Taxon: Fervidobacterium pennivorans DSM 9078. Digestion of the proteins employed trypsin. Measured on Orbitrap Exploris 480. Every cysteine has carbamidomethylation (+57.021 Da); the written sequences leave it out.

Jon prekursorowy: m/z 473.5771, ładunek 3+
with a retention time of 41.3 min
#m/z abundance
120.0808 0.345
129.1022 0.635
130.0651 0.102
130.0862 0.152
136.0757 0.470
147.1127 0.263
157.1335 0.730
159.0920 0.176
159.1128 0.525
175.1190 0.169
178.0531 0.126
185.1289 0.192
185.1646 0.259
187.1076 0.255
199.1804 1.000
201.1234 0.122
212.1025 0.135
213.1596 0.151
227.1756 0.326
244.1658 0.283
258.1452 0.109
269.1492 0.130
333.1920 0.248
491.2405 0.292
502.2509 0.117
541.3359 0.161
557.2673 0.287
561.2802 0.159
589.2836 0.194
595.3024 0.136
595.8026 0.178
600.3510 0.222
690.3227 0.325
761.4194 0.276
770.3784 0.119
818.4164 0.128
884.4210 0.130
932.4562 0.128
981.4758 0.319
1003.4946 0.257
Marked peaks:
- y1, 147.11
- y2, 333.19
- y5, 600.35
- b5, 589.28
- y1-18, 129.10
- y1-17, 130.09
- immonium F, 120.08
- immonium W, 159.09
Possible peptides: {"NRFGNTEGPIWK": "90%"}
Calculated monoisotopic mass: 1417.7102 Da
Backbone bonds with an ion: 4 of 11
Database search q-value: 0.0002
Residues the ladder does not order: N1-N5, T6-E7, G8-I10
Likely co-fragmented peptide: LISVANKEEWAR, charge 3, m/z 472.59; its peaks: y1 175.12, b2 227.18, y4 561.28, y5 690.32, y6 818.42, y7 932.46, y8 1003.49